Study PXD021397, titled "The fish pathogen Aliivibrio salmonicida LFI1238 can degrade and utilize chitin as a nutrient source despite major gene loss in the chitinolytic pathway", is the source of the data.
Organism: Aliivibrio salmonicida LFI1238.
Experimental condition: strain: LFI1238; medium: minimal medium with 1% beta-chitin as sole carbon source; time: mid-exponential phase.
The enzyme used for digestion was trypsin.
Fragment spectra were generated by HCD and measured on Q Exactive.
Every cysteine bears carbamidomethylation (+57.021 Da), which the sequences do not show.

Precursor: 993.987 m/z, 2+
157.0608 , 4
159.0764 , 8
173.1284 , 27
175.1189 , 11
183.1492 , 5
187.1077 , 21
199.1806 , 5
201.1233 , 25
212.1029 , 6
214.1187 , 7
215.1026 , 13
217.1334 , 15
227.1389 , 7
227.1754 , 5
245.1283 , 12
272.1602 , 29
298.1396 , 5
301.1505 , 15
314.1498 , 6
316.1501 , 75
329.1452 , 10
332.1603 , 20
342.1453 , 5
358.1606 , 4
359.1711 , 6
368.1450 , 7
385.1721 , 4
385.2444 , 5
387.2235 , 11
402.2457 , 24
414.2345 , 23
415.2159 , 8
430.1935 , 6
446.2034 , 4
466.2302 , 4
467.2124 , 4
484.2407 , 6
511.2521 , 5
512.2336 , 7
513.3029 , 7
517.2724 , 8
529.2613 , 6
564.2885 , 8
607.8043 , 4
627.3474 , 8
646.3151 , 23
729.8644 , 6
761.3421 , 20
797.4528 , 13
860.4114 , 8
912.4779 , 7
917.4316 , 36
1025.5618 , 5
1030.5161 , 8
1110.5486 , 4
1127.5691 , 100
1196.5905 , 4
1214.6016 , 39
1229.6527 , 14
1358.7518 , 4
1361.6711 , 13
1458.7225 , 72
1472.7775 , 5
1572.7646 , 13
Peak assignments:
175.1189  y1 +R
402.2457  y3 +QV
517.2724  y4 +D
646.3151  y5 +E
761.3421  y6 +D
917.4316  y8 +GV
1030.5161  y9 +I
564.2885  y10^2 +P
1214.6016  y11 +S
607.8043  y11^2
1361.6711  y12 +F
1458.7225  y13 +P
729.8644  y13^2
1572.7646  y14 +N
201.1233  b2 +SL
316.1501  b3 +D
415.2159  b4 +V
529.2613  b5 +N
860.4114  b8 +PFS
1127.5691  b11 +PIG
1196.5905  y11-18
298.1396  b3-18
511.2521  b5-18
512.2336  b5-17
1110.5486  b11-17
173.1284  a2
387.2235  a4
187.1077  int DV-28
212.1029  int NP
214.1187  int VN
215.1026  int DV
217.1334  int PF-28
245.1283  int PF
314.1498  int PFS-18
329.1452  int DVN
332.1603  int PFS
359.1711  int NPF
446.2034  int NPFS
Interpretation: SLDVNPFSPIGVDEDQVR (very likely)
Modified residues: none | Elemental formula: C86H135N23O31 | Bond coverage: 15 of 17 | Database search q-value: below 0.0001 | Source protein: Glutamate--cysteine ligase (gshA, B6EGB3) | Location: 329-346 | Species: Aliivibrio salmonicida | Precursor neutral mass: 1985.959 Da